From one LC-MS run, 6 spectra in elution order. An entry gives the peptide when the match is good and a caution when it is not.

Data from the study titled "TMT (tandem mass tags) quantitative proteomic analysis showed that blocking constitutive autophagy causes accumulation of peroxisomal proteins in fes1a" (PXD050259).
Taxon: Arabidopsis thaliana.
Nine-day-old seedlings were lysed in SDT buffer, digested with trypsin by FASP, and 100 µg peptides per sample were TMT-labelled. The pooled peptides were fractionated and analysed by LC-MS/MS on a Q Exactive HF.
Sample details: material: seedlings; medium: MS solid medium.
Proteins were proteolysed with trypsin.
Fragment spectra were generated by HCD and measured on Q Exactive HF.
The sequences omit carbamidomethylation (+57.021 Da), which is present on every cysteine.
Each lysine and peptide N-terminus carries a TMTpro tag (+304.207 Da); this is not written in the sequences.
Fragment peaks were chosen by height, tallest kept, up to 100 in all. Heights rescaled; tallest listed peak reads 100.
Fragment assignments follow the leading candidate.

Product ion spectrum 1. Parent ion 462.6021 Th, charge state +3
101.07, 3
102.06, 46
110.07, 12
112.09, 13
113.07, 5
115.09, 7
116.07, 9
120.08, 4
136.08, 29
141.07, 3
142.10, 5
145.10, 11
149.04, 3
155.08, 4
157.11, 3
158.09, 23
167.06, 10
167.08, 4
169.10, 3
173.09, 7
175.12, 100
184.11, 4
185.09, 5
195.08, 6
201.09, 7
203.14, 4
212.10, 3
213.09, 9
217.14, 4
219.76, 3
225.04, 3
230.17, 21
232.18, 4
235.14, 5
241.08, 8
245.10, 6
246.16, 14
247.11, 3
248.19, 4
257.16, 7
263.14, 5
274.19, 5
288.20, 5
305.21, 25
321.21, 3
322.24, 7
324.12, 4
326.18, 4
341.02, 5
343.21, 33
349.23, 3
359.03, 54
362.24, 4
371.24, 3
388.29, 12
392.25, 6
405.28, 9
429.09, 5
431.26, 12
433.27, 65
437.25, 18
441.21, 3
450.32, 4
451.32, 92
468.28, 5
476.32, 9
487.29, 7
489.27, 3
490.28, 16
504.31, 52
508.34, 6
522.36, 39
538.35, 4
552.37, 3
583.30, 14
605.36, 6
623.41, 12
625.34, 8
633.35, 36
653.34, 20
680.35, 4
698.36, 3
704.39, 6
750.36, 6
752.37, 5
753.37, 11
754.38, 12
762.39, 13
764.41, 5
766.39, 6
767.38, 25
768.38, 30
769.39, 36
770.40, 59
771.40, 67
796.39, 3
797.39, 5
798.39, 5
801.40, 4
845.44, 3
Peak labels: 451.32 -> y1+ +K, 522.36 -> y2+ +A, 623.41 -> y3+ +T, 433.27 -> b1+ +Q, 504.31 -> b2+ +A, 633.35 -> b3+ +E, 762.39 -> b4+ +E, 487.29 -> b2-NH3+, 405.28 -> a1+, 476.32 -> a2+, 605.36 -> a3+, 101.07 -> Imm-Q, 102.06 -> Imm-E, 305.21 -> tag ion
Interpretation: QAEETAK via the M+1 peak
Posterior probability: 0.99
Bond coverage: 6 of 6

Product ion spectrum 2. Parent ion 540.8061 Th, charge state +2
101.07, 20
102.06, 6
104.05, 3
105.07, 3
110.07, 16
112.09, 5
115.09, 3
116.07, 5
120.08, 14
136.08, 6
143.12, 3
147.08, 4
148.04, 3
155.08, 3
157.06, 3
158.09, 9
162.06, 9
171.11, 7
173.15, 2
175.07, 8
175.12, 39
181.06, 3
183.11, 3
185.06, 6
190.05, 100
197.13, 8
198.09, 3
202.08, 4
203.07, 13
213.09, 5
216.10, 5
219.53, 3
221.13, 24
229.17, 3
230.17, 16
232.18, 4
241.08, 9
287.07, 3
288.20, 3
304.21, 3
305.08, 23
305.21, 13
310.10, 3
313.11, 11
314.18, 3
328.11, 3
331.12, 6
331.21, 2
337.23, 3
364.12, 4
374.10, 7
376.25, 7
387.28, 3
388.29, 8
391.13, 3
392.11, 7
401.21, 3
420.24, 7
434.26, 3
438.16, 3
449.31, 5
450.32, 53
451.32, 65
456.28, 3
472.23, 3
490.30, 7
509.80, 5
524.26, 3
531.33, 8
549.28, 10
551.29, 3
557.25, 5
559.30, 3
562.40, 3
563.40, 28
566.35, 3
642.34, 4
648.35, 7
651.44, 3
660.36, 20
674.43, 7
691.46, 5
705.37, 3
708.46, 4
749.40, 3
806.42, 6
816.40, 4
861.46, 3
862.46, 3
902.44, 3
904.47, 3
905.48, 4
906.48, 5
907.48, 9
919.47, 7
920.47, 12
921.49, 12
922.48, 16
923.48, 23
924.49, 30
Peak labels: no assignments
Interpretation: not identified

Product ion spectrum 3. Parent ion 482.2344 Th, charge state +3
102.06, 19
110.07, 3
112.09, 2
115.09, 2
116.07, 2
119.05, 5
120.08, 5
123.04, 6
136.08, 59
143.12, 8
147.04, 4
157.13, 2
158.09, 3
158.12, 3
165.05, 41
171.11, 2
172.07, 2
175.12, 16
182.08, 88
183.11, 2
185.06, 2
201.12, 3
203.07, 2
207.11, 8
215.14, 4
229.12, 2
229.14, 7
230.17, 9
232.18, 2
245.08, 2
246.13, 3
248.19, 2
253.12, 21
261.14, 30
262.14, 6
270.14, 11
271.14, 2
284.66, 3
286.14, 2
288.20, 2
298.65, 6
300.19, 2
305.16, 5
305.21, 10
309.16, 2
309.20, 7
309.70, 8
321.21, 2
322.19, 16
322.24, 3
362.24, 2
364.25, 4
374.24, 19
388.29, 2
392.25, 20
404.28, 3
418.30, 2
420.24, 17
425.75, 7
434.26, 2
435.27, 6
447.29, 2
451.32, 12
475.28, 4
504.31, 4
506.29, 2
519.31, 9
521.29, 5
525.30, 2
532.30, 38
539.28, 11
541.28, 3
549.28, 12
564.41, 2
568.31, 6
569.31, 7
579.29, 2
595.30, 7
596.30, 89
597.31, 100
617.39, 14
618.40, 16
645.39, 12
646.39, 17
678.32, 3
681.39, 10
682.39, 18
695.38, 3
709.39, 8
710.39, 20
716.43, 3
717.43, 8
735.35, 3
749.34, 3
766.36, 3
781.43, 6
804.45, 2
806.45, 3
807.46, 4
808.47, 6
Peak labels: 175.12 -> y1+ +R, 322.19 -> y2+ +F, 435.27 -> y3+ +I, 595.30 -> y4+ +C, 766.36 -> y6+ +GN, 420.24 -> b1+ +D, 549.28 -> b2+ +E, 678.32 -> b3+ +E, 735.35 -> b4+ +G, 158.09 -> y1-NH3+, 305.16 -> y2-NH3+, 749.34 -> y6-NH3+, 392.25 -> a1+, 521.29 -> a2+, 102.06 -> Imm-E, 112.09 -> Imm-R-NH3, 120.08 -> Imm-F, 305.21 -> tag ion, 596.30 -> y4+ iso1
Interpretation: DEEGNCIFR via the M+1 peak
Posterior probability: 0.90
Bond coverage: 8 of 8

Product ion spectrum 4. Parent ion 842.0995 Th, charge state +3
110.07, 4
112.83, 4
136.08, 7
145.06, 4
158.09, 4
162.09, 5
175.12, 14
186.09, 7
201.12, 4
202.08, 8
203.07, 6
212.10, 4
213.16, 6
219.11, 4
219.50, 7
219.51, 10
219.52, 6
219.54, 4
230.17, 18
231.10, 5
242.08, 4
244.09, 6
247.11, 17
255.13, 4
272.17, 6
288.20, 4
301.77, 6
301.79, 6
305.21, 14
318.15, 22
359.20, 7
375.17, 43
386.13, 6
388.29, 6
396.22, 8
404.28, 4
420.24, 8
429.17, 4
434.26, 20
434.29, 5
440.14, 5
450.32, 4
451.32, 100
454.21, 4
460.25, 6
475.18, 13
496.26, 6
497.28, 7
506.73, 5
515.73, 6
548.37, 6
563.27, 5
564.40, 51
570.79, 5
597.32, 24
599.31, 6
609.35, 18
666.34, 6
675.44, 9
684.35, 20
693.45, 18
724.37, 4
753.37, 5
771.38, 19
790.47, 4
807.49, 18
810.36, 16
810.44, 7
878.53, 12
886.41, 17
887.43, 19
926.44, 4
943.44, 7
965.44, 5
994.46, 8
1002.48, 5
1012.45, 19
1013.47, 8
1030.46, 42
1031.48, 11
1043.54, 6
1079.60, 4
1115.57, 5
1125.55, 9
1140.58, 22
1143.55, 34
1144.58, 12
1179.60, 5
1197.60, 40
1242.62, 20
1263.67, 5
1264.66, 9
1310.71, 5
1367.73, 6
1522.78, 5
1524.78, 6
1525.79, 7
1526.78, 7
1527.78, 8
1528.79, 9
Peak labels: 451.32 -> y1+ +K, 564.40 -> y2+ +I, 693.45 -> y3+ +E, 807.49 -> y4+ +N, 878.53 -> y5+ +A, 1079.60 -> y7+ +SN, 434.26 -> b1+ +E, 597.32 -> b2+ +Y, 684.35 -> b3+ +S, 771.38 -> b4+ +S, 886.41 -> b5+ +N(+0.98), 943.44 -> b6+ +G, 1030.46 -> b7+ +S, 1143.55 -> b8+ +L, 1242.62 -> b9+ +V, 675.44 -> y3-H2O+, 666.34 -> b3-H2O+, 753.37 -> b4-H2O+, 1012.45 -> b7-H2O+, 145.06 -> internal-GS, 158.09 -> internal-NA-CO, 186.09 -> internal-NA, 201.12 -> internal-SL, 202.08 -> internal-SN, 203.07 -> internal-SN(+0.98), 213.16 -> internal-LV, 244.09 -> internal-NE, 429.17 -> internal-NANE, 136.08 -> Imm-Y, 305.21 -> tag ion
Interpretation: EYSSN(+0.98)GSLVSDSNANEIK via the M+1 peak
Posterior probability: 0.90
Bond coverage: 15 of 17

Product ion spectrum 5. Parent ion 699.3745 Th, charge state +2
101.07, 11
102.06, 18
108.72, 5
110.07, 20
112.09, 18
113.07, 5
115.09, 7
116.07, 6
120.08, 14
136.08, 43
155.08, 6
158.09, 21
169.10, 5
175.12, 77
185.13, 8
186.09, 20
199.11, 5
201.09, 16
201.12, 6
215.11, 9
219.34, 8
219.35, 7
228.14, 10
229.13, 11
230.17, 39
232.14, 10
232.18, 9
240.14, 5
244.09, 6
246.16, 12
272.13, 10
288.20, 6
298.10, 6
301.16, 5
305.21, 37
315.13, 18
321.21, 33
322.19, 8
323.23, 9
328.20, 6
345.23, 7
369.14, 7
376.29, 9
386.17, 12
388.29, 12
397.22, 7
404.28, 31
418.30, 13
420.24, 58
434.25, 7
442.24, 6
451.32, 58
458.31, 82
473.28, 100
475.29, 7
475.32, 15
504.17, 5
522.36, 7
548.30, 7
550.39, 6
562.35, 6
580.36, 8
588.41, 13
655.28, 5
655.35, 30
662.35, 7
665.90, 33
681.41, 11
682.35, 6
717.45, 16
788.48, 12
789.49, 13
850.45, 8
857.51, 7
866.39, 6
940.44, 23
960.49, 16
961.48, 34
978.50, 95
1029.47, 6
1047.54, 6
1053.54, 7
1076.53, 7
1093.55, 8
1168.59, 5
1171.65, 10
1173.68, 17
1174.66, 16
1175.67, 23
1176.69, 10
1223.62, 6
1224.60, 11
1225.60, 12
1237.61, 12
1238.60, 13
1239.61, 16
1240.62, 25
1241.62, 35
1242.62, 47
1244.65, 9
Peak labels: 175.12 -> y1+ +R, 232.14 -> y2+ +G, 345.23 -> y3+ +L, 458.31 -> y4+ +L, 397.22 -> y7++ +GYD, 978.50 -> y9+ +QG, 420.24 -> b1+ +N(+0.98), 548.30 -> b2+ +Q, 662.35 -> b4+ +GG, 940.44 -> b6+ +YD, 1223.62 -> b9+ +LLG, 158.09 -> y1-NH3+, 215.11 -> y2-NH3+, 328.20 -> y3-NH3+, 960.49 -> y9-H2O+, 961.48 -> y9-NH3+, 101.07 -> Imm-Q, 112.09 -> Imm-R-NH3, 136.08 -> Imm-Y, 305.21 -> tag ion
Interpretation: N(+0.98)QGGYDLLGR
Posterior probability: 0.99
Bond coverage: 8 of 9

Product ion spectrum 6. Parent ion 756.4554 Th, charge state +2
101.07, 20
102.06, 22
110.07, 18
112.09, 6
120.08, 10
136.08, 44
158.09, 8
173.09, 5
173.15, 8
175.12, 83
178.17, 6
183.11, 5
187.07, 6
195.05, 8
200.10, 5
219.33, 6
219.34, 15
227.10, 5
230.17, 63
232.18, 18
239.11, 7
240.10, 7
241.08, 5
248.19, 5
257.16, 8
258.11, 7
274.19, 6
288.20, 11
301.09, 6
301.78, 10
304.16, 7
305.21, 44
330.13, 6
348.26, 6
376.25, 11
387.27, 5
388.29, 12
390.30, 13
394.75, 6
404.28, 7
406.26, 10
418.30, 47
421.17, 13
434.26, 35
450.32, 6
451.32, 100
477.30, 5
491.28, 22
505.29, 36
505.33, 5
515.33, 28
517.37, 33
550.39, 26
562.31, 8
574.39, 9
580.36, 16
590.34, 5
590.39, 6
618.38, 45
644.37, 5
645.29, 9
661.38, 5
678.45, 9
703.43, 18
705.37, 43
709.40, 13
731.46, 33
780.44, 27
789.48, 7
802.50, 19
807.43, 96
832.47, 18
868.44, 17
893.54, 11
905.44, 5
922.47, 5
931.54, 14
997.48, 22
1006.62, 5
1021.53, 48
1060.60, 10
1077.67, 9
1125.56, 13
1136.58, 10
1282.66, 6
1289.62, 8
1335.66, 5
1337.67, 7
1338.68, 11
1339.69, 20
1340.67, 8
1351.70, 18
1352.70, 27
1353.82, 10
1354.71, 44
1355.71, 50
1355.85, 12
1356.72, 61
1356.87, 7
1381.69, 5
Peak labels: 451.32 -> y1+ +K, 580.36 -> y2+ +E, 709.40 -> y3+ +E, 780.44 -> y4+ +A, 893.54 -> y5+ +L, 434.26 -> b1+ +E, 505.29 -> b2+ +A, 618.38 -> b3+ +L, 731.46 -> b4+ +L, 802.50 -> b5+ +A, 931.54 -> b6+ +E, 406.26 -> a1+, 477.30 -> a2+, 590.39 -> a3+, 330.13 -> internal-AEE, 102.06 -> Imm-E, 305.21 -> tag ion
Interpretation: EALLAEEK via the M+1 peak
Posterior probability: 0.99
Bond coverage: 7 of 7